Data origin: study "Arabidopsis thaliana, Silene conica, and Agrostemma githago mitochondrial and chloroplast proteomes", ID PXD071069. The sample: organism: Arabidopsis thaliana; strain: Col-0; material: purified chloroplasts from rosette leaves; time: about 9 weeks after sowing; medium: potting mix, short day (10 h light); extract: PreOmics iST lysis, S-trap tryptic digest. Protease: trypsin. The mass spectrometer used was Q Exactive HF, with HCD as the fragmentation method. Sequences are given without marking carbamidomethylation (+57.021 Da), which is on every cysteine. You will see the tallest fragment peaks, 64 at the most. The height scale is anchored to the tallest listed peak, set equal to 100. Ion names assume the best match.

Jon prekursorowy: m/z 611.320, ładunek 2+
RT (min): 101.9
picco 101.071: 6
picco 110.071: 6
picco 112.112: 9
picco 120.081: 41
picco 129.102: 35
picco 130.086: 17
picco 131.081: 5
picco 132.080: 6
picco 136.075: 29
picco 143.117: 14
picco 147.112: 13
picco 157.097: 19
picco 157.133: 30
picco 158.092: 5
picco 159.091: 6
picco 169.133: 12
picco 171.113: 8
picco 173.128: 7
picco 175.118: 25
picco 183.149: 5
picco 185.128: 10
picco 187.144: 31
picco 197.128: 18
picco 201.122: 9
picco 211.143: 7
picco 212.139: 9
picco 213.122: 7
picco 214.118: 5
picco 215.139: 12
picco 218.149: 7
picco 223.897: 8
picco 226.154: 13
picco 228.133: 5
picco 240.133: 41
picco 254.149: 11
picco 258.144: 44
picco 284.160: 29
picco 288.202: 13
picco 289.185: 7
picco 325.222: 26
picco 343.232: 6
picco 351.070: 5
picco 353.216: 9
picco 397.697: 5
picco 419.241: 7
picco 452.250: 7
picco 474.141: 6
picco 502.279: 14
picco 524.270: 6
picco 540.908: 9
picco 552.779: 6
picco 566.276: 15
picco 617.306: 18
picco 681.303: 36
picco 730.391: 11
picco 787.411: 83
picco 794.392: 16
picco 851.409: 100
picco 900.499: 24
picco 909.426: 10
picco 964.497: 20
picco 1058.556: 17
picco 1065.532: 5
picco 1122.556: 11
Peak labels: y(1) +R 175.118 | y(2) +L 288.202 | y(3) +M 419.241 | y(4) +M[Oxidation] 566.276 | y(5) +D 681.303 | y(6) +L 794.392 | y(6)++ 397.697 | y(7) +G 851.409 | y(8) +L 964.497 | y(9) +T 1065.532 | y(10) +G 1122.556 | b(2) +VG 157.097 | b(3) +T 258.144 | y(1)-NH3 158.092 | y(4)-CH4SO 502.279 | y(5)-CH4SO 617.306 | y(6)-CH4SO 730.391 | y(7)-CH4SO 787.411 | y(8)-CH4SO 900.499 | y(9)-H2O++ 524.270 | y(10)-CH4SO 1058.556 | y(10)-H2O++ 552.779 | b(3)-H2O 240.133 | b(4)-H2O 353.216 | a(2) 129.102
Candidates, best first:
- VGTLGLDM[Oxidation]MLR 0.90
- VGTLGLDMM[Oxidation]LR 0.10
Formula: C51H92N14O16S2
Monoisotopic mass: 1220.6257 Da
Bond coverage: 10 of 10
Order not shown by the fragments: none